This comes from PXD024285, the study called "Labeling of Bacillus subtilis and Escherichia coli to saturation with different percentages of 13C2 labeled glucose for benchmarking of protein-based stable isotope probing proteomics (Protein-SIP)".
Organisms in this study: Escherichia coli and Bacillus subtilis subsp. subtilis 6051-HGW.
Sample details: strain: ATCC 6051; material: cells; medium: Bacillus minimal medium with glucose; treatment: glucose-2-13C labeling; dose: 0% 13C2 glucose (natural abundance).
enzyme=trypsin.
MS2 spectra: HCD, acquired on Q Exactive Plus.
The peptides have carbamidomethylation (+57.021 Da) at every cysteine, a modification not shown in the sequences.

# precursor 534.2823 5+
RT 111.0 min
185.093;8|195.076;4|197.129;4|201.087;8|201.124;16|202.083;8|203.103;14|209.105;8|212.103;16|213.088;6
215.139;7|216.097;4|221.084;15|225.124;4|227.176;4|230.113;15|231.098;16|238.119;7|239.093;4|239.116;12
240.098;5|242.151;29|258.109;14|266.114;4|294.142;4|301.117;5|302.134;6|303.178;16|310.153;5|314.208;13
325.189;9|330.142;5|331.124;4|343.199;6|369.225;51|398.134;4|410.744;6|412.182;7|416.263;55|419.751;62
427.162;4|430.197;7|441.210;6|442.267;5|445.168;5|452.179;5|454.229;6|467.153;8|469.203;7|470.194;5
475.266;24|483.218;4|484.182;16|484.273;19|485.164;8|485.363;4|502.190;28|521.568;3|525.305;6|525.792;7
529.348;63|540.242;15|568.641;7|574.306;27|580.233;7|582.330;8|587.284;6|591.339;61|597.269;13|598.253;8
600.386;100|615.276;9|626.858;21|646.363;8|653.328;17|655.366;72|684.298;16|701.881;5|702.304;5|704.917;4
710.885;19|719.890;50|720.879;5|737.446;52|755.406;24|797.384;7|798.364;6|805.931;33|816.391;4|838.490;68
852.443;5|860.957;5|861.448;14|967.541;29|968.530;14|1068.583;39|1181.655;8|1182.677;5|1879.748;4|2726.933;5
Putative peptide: NSQDGISLIQTAEGALTETHAILQR selected as M+1, 99%
Calculated monoisotopic mass: 2665.3671 Da
Bonds covered: 20 of 24
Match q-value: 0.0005
Peak annotations: 303.178 = y(2) | 416.263 = y(3) | 529.348 = y(4) | 600.386 = y(5) | 737.446 = y(6) | 369.225 = y(6) 2+ | 838.490 = y(7) | 419.751 = y(7) 2+ | 967.541 = y(8) | 484.273 = y(8) 2+ | 1068.583 = y(9) | 1181.655 = y(10) | 591.339 = y(10) 2+ | 626.858 = y(11) 2+ | 655.366 = y(12) 2+ | 719.890 = y(13) 2+ | 755.406 = y(14) 2+ | 805.931 = y(15) 2+ | 202.083 = b(2) | 330.142 = b(3) | 445.168 = b(4) | 502.190 = b(5) | 615.276 = b(6) | 702.304 = b(7) | 410.744 = y(7)-H2O 2+ | 475.266 = y(8)-H2O 2+ | 525.792 = y(9)-H2O 2+ | 582.330 = y(10)-H2O 2+ | 646.363 = y(12)-H2O 2+ | 710.885 = y(13)-H2O 2+ | 860.957 = y(16)-H2O 2+ | 861.448 = y(16)-NH3 2+ | 427.162 = b(4)-H2O | 484.182 = b(5)-H2O | 485.164 = b(5)-NH3 | 597.269 = b(6)-H2O | 598.253 = b(6)-NH3 | 684.298 = b(7)-H2O | 797.384 = b(8)-H2O | 798.364 = b(8)-NH3 | 587.284 = a(6) | 197.129 = internal LT-H2O | 201.087 = internal AE | 201.124 = internal IS | 203.103 = internal TE-CO | 209.105 = internal HA | 212.103 = internal QT-H2O | 213.088 = internal TE-H2O | 215.139 = internal LT | 216.097 = internal SQ | 227.176 = internal LI | 230.113 = internal QT | 231.098 = internal TE | 239.116 = internal TH | 240.098 = internal AEG-H2O | 242.151 = internal IQ | 258.109 = internal AEG | 301.117 = internal QDG | 302.134 = internal TAE | 310.153 = internal THA | 314.208 = internal ISL | 325.189 = internal IQT-H2O | 331.124 = internal SQD | 343.199 = internal IQT | 430.197 = internal QTAE | 442.267 = internal SLIQ | 469.203 = internal TETH